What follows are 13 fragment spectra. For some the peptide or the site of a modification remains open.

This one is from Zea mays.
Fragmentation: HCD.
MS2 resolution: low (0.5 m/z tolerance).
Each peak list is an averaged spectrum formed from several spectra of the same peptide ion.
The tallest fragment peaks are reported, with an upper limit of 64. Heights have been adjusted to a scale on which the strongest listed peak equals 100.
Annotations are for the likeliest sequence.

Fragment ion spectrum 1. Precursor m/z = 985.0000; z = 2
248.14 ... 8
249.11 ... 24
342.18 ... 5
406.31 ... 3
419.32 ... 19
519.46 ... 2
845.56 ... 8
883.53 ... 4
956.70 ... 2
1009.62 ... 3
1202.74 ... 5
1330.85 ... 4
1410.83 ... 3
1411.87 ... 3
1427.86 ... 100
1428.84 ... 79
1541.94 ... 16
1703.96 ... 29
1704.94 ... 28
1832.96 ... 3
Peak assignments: 419.32 = y3, 845.56 = y7, 1330.85 = y11, 1427.86 = y12, 1703.96 = y14, 883.53 = b7, 956.70 = y8-NH3, 1410.83 = y12-NH3, 248.14 = b2-H2O, 249.11 = b2-NH3, 1411.87 = y12-NH3 13C, 1428.84 = y12 13C, 1704.94 = y14 13C
Ranking:
- HQYLPEDLQAQQVPFR, probability 0.90
Modified residues: none
Formula: C89H133N25O26

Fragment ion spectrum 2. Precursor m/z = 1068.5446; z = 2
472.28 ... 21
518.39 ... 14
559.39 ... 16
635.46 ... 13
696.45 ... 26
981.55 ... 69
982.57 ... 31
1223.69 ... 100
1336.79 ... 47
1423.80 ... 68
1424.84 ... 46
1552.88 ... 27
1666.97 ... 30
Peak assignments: 981.55 = y9, 1223.69 = y11, 1336.79 = y12, 1423.80 = y13, 1552.88 = y14, 1666.97 = y15, 696.45 = b6-NH3, 982.57 = y9 13C, 1424.84 = y13 13C
Ranking:
- IQDLNESLLEETSAAVTFR, probability 0.90
Modified residues: none
Formula: C92H150N24O34

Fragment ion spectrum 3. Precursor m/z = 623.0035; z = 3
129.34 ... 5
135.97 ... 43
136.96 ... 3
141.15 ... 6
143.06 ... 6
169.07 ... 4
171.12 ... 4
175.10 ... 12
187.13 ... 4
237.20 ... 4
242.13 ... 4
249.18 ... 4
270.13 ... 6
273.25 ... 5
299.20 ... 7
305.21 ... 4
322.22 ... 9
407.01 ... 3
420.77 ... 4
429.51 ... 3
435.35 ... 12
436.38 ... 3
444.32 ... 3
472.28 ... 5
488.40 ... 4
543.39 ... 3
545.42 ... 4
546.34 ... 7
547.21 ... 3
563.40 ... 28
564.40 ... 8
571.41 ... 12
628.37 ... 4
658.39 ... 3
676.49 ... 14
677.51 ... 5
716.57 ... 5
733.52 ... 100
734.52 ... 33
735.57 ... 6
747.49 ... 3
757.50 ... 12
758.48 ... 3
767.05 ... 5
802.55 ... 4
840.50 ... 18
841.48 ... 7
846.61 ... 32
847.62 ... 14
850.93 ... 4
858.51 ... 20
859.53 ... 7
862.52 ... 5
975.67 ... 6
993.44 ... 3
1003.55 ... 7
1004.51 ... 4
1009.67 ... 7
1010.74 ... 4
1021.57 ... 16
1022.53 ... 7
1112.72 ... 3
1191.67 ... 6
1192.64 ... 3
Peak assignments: 175.10 = y1, 322.22 = y2, 435.35 = y3, 563.40 = y4, 676.49 = y5, 733.52 = y6, 846.61 = y7, 1009.67 = y8, 187.13 = b3²⁺, 472.28 = b4, 571.41 = b5, 628.37 = b6, 757.50 = b7, 858.51 = b8, 1021.57 = b9, 1191.67 = b11, 305.21 = y2-NH3, 545.42 = y4-H2O, 546.34 = y4-NH3, 840.50 = b8-H2O, 1003.55 = b9-H2O, 444.32 = a4, 543.39 = a5, 135.97 = imm Y, 436.38 = y3 13C, 547.21 = y4-NH3 13C, 564.40 = y4 13C, 677.51 = y5 13C, 734.52 = y6 13C, 758.48 = b7 13C, 847.62 = y7 13C, 859.53 = b8 13C, 1010.74 = y8 13C, 1022.53 = b9 13C, 1192.64 = b11 13C
Ranking:
- KEDVVGETYLGIQIFR, probability 0.99
Modified residues: none
Formula: C85H135N21O26

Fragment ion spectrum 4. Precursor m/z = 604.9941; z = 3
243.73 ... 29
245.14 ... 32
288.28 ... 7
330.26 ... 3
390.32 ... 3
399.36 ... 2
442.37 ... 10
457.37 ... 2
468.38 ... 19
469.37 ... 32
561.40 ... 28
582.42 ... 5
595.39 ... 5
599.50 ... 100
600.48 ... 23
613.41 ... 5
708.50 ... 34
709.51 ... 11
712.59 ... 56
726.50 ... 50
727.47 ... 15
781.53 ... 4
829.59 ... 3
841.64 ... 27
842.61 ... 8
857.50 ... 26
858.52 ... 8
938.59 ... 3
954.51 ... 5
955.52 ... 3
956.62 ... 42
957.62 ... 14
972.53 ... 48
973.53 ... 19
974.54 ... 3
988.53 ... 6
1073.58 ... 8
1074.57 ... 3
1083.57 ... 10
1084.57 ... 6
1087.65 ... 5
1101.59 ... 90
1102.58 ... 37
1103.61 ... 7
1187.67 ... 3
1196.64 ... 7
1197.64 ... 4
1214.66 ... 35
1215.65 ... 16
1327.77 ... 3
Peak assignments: 288.28 = y2, 243.73 = y4²⁺, 599.50 = y5, 712.59 = y6, 841.64 = y7, 956.62 = y8, 1087.65 = y9, 726.50 = b6, 857.50 = b7, 972.53 = b8, 1101.59 = b9, 1214.66 = b10, 1327.77 = b11, 468.38 = y4-H2O, 469.37 = y4-NH3, 582.42 = y5-NH3, 938.59 = y8-H2O, 561.40 = b5-H2O, 708.50 = b6-H2O, 954.51 = b8-H2O, 1083.57 = b9-H2O, 1196.64 = b10-H2O, 1073.58 = a9, 600.48 = y5 13C, 709.51 = b6-H2O 13C, 727.47 = b6 13C, 842.61 = y7 13C, 858.52 = b7 13C, 957.62 = y8 13C, 973.53 = b8 13C, 1102.58 = b9 13C, 1215.65 = b10 13C
Ranking:
- HQLLSFMDELIPTIR, probability 0.99
Modified residues: none
Formula: C82H133N21O23S

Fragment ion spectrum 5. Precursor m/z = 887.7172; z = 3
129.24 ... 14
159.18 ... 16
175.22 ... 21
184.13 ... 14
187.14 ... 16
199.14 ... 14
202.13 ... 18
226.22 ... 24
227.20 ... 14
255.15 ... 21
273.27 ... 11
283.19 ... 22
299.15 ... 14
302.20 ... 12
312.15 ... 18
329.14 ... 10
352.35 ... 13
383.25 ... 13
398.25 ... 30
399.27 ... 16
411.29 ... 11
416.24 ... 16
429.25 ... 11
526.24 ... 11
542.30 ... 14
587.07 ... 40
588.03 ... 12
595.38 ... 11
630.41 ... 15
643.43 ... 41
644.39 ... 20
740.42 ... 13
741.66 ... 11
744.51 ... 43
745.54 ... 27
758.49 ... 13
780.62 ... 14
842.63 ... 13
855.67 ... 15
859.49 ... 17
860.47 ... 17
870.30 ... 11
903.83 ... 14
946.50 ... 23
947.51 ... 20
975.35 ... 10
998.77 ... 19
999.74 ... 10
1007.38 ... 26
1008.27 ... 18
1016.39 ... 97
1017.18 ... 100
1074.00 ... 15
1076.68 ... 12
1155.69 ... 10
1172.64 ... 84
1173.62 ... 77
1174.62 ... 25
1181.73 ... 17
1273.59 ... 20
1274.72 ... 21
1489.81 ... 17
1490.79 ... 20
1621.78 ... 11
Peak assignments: 175.22 = y1, 312.15 = y2, 383.25 = y3, 643.43 = y5, 744.51 = y6, 859.49 = y7, 946.50 = y8, 1172.64 = y10, 1273.59 = y11, 903.83 = y17²⁺, 1016.39 = y19²⁺, 1074.00 = y20²⁺, 202.13 = b3, 416.24 = b5, 587.07 = b13²⁺, 184.13 = b3-H2O, 283.19 = b4-H2O, 398.25 = b5-H2O, 273.27 = a4, 630.41 = b7 or b14²⁺, 1489.81 = y13 or b16, 644.39 = y5 13C, 1173.62 = y10 13C
Ranking:
- GGSVDVDPQ(+0.98)GGAMSETPESDTPYAHR, probability 0.99
Modified residues: deamidation on Q9
Formula: C109H165N31O45S

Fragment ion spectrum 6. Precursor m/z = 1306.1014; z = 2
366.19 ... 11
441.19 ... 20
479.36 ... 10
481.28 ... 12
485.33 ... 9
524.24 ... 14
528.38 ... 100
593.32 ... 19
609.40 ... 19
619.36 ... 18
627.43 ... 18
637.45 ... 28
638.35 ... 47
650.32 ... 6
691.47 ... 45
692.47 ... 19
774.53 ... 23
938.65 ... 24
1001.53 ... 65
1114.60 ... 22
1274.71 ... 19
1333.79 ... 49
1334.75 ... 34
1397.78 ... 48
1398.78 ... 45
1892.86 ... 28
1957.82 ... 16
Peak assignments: 528.38 = y5, 691.47 = y6, 1001.53 = y8, 1114.60 = y9, 1397.78 = y11, 441.19 = b5, 524.24 = b6-H2O, 637.45 = b7-H2O, 638.35 = b7-NH3, 627.43 = a7, 1892.86 = a18, 692.47 = y6 13C, 1398.78 = y11 13C
Ranking:
- GPDGNTIGPSM(+15.99)GNPWIYM(+15.99)YPNGLK, probability 0.90
Modified residues: oxidation on M11 and oxidation on M18
Formula: C116H171N29O36S2

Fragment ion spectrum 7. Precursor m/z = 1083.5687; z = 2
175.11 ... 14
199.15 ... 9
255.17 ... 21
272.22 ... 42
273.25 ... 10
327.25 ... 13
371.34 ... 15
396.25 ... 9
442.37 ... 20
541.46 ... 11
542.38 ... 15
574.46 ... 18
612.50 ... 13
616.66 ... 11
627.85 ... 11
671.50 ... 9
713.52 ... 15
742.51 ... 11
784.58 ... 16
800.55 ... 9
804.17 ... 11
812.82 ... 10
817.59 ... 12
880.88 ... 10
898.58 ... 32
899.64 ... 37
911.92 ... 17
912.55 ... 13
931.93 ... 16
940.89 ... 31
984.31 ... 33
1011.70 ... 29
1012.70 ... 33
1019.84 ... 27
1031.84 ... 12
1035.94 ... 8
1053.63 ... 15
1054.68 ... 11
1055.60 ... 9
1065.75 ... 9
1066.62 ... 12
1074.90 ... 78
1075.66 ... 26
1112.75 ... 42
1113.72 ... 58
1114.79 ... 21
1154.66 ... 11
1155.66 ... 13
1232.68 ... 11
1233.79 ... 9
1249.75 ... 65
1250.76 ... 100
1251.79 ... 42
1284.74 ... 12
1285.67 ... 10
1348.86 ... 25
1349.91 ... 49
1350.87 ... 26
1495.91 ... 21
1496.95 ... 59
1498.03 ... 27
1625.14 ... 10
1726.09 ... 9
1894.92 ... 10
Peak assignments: 175.11 = y1, 272.22 = y2, 371.34 = y3, 442.37 = y4, 541.46 = y5, 612.50 = y6, 713.52 = y7, 784.58 = y8, 899.64 = y9, 1012.70 = y10, 1113.72 = y11, 1250.76 = y12, 1349.91 = y13, 1496.95 = y14, 1726.09 = y16, 940.89 = y18²⁺, 984.31 = y19²⁺, 1019.84 = y20²⁺, 542.38 = b7, 817.59 = b9, 1053.63 = b11, 1154.66 = b12, 1894.92 = b20, 255.17 = y2-NH3, 1232.68 = y12-H2O, 804.17 = y15-H2O²⁺, 800.55 = b9-NH3, 1249.75 = b13-H2O, 898.58 = b10-H2O or b19²⁺, 1074.90 = p-H2O²⁺, 1054.68 = b11 13C, 1114.79 = y11 13C, 1251.79 = y12 13C, 1350.87 = y13 13C, 1498.03 = y14 13C
Ranking:
- GAASGPTQFVHTLN(+0.98)ATAVAVPR, probability 0.90
- GAASGPTQ(+0.98)FVHTLNATAVAVPR, probability 0.05
These differ only in where the modification sits.
Modified residues: deamidation on N14
Formula: C95H152N28O30

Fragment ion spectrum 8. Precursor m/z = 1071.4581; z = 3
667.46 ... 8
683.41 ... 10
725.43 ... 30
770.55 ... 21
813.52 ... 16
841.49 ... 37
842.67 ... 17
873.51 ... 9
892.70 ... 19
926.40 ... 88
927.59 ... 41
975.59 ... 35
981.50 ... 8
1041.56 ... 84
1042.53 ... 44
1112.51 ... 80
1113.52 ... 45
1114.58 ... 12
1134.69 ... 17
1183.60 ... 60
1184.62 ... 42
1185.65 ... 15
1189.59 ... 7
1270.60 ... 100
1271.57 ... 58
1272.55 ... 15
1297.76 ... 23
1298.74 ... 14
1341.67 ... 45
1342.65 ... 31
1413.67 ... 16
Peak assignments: 667.46 = y5, 926.40 = y8, 1041.56 = y9, 1112.51 = y10, 1183.60 = y11, 1270.60 = y12, 1341.67 = y13, 981.50 = y28³⁺, 841.49 = b8, 1134.69 = b11, 1297.76 = b12, 813.52 = a8, 842.67 = b8 13C, 927.59 = y8 13C, 1042.53 = y9 13C, 1113.52 = y10 13C, 1184.62 = y11 13C, 1271.57 = y12 13C, 1298.74 = b12 13C, 1342.65 = y13 13C
Ranking:
- IGVM(+15.99)SEAHPPVYGDDESAASAADSDGEEFSR, probability 0.90
Modified residues: oxidation on M4
Formula: C133H198N36O55S

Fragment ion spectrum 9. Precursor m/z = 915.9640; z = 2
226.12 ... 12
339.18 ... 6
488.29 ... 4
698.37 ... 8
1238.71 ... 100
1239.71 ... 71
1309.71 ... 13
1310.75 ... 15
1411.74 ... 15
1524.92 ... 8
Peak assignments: 698.37 = y6, 1238.71 = y12, 1309.71 = y13, 1239.71 = y12 13C
Ranking:
- FC(+57.02)ITAPIGSSVVGFYGR, probability 0.60

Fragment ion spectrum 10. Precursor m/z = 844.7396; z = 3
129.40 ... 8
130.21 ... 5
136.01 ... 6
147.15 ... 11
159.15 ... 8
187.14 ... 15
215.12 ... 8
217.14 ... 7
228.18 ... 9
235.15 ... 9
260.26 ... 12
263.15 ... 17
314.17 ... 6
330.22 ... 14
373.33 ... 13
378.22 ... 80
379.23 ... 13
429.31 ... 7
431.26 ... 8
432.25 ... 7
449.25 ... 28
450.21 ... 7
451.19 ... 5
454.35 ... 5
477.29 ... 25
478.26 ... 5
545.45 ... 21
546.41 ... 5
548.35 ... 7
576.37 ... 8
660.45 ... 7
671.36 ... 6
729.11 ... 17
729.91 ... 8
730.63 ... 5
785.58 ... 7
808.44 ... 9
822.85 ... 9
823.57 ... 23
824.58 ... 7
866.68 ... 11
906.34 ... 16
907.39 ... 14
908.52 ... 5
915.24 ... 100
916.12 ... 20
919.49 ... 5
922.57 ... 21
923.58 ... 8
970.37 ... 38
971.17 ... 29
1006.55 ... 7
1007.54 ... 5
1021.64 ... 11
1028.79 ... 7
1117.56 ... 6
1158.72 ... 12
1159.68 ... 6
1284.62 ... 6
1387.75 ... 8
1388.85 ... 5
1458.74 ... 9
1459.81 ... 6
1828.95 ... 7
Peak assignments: 147.15 = y1, 260.26 = y2, 373.33 = y3, 187.14 = y3²⁺, 545.45 = y5, 660.45 = y6, 823.57 = y7, 922.57 = y8, 1021.64 = y9, 1158.72 = y10, 1387.75 = y12, 1458.74 = y13, 822.85 = y14²⁺, 866.68 = y15²⁺, 1828.95 = y16, 915.24 = y16²⁺, 1028.79 = y18²⁺, 263.15 = b2, 378.22 = b3, 477.29 = b4, 576.37 = b5, 235.15 = a2, 449.25 = a4, 548.35 = a5, 1117.56 = a10, 970.37 = y17-H2O²⁺ or y17-NH3²⁺, 136.01 = imm Y, 159.15 = imm W, 379.23 = b3 13C, 478.26 = b4 13C, 546.41 = y5 13C, 824.58 = y7 13C, 923.58 = y8 13C, 1159.68 = y10 13C, 1388.85 = y12 13C, 1459.81 = y13 13C
Ranking:
- FDDVVQPSWANDHVVYDGDLLK, probability 0.99
Modified residues: none
Formula: C115H166N28O37

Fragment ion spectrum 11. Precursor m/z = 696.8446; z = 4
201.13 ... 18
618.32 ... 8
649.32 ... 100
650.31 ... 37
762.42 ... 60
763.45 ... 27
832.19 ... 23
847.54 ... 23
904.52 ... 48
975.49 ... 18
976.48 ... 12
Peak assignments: 649.32 = y5, 762.42 = y6, 904.52 = y8, 975.49 = y9, 832.19 = b16²⁺, 618.32 = b12-H3PO4²⁺, 650.31 = y5 13C, 763.45 = y6 13C
Ranking:
- KRSAPTT(+79.97)PIKDGAASTFAAALSEEER, probability 0.40
- KRS(+79.97)APTTPIKDGAASTFAAALSEEER, probability 0.20
- KRSAPTTPIKDGAAS(+79.97)TFAAALSEEER, probability 0.15
- KRSAPT(+79.97)TPIKDGAASTFAAALSEEER, probability 0.10
These differ only in where the modification sits.

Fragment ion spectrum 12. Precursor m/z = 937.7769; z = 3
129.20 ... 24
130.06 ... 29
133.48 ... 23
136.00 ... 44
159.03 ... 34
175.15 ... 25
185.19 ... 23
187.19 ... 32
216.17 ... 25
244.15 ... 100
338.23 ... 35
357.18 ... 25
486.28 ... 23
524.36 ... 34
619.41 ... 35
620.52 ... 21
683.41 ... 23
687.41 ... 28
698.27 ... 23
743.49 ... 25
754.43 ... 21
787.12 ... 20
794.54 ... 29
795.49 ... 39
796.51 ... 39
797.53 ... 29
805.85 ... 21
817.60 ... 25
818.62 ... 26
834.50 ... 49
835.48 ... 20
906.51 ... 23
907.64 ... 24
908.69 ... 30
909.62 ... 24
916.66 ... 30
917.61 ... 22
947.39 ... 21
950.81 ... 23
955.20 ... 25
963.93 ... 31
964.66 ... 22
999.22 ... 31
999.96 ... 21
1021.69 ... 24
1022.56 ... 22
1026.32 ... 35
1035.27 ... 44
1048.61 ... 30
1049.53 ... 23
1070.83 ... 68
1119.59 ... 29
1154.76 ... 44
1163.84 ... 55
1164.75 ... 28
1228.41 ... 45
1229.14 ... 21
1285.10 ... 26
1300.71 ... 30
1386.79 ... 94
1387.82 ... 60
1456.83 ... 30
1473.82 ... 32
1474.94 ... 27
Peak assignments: 175.15 = y1, 338.23 = y2, 524.36 = y4, 687.41 = y5, 834.50 = y6, 947.39 = y7, 1048.61 = y8, 1119.59 = y9, 1386.79 = y12, 1473.82 = y13, 805.85 = y14²⁺, 963.93 = y18²⁺, 999.96 = y19²⁺, 1035.27 = y20²⁺, 1070.83 = y21²⁺, 1163.84 = y22²⁺, 1228.41 = y23²⁺, 1285.10 = y24²⁺, 244.15 = b2, 357.18 = b3, 486.28 = b4, 743.49 = b6, 1456.83 = y13-NH3, 955.20 = y18-H2O²⁺, 216.17 = a2, 136.00 = imm Y, 159.03 = imm W, 835.48 = y6 13C, 1049.53 = y8 13C, 1387.82 = y12 13C, 1474.94 = y13 13C
Ranking:
- GWLEWAAAGSGDHSPGLATLFYGEYR, probability 0.99
Modified residues: none
Formula: C130H179N33O38

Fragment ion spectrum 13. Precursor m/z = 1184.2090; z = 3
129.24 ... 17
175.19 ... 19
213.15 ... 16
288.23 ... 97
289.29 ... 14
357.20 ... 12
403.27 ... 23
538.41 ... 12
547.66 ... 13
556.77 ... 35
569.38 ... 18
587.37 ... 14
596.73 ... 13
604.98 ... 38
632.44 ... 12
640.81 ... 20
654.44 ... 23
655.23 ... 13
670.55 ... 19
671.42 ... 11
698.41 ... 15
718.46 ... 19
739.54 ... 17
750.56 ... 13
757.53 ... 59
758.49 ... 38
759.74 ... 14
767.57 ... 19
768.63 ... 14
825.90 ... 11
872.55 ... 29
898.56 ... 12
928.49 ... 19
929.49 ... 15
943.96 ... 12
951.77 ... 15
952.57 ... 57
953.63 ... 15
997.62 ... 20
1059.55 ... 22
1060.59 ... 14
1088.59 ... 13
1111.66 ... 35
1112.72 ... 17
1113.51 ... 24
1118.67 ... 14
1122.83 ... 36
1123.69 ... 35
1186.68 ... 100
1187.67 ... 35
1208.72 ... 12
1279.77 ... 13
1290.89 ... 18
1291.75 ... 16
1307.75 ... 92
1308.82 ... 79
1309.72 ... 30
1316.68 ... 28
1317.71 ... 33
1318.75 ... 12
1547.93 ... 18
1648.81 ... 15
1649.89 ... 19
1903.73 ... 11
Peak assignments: 175.19 = y1, 288.23 = y2, 403.27 = y3, 670.55 = y6, 757.53 = y7, 872.55 = y8, 1088.59 = y10, 1316.68 = y12, 1122.83 = y21²⁺, 767.57 = b7, 997.62 = b9, 1111.66 = b10, 556.77 = b10²⁺, 1208.72 = b11, 604.98 = b11²⁺, 1307.75 = b12, 654.44 = b12²⁺, 1648.81 = b15, 750.56 = b7-NH3, 1279.77 = a12, 739.54 = y7-H2O or a7, 671.42 = y6 13C, 758.49 = y7 13C, 1112.72 = b10 13C, 1308.82 = b12 13C, 1649.89 = b15 13C
Ranking:
- KSETLAHETNPVPDEPGSDTEMPSEDSPAVDIR, probability 0.90
Modified residues: none
Formula: C147H232N40O60S